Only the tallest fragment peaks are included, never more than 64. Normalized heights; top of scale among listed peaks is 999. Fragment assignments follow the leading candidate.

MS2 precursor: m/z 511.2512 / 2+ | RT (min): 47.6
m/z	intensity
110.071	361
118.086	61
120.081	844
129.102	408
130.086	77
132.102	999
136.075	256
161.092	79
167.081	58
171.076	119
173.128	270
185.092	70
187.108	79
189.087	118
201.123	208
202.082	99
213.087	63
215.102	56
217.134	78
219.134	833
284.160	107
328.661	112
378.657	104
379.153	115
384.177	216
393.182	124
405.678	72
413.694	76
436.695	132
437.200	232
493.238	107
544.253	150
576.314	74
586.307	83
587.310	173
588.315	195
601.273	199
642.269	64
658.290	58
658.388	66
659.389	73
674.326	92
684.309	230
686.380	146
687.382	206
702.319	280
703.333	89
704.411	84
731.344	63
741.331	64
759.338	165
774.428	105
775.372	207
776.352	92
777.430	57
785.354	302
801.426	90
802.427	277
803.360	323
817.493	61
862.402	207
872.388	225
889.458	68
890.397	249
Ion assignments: {"imm F": 120.081, "y(1)": 132.102, "int TS-28": 161.092, "int TS-18": 171.076, "int TS": 189.087, "y(2)-18": 201.123, "y(2)": 219.134, "b(7)-18(2+)": 393.182, "b(8)-18(2+)": 436.695, "b(4)": 544.253, "b(5)": 601.273, "a(6)": 674.326, "b(6)-18": 684.309, "b(6)": 702.319, "a(7)": 775.372, "b(7)-18": 785.354, "b(7)": 803.360, "a(8)": 862.402, "b(8)-18": 872.388, "b(8)": 890.397}
Proposed peptide: (-17.03)-QRFEGTTSL
Estimated probability: 99%
Elemental formula: C44H68N12O16
Precursor mass error: +0.2 ppm
Matched intensity: 52%
Bonds covered: 5 of 8
Protein: Vacuolar protein sorting-associated protein 26B (VPS26B, Q4G0F5)
Residues: 312-320
Order taken from the database: Q1-E4

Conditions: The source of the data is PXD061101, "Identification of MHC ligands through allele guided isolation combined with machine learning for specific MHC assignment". Origin (species): Homo sapiens. Recorded for this sample: strain: LP-1; material: cell line MHC class I immunopeptides; extract: sequential acetonitrile elution (mix). Measurement was carried out with no protease digestion. Run on Q Exactive, fragmented with HCD.